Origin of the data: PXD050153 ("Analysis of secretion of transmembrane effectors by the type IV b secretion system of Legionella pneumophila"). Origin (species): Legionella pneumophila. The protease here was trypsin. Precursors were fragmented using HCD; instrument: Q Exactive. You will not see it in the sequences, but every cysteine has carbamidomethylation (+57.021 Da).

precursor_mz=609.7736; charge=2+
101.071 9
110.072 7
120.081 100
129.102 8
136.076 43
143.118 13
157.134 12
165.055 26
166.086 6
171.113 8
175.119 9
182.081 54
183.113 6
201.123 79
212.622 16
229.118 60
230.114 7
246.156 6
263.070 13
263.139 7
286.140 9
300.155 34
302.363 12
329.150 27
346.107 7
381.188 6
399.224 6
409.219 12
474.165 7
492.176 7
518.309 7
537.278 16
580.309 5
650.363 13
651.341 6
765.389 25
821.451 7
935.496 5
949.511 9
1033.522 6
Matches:
* DLAVDM[Oxidation]TQFY (0.99)
Mass error: +4.3 ppm
Share of listed intensity explained: 66%
Peptide ends: one end was not made by the enzyme
Identified fragments:
101.071: imm. Q
120.081: imm. F
136.076: imm. Y
143.118: int. AV-CO
171.113: int. AV
182.081: y(1)
201.123: a(2)
229.118: b(2)
230.114: int. TQ
263.070: int. DM[Oxidation]
286.140: int. AVD
300.155: b(3)
329.150: y(2)
399.224: b(4)
492.176: int. DM[Oxidation]TQ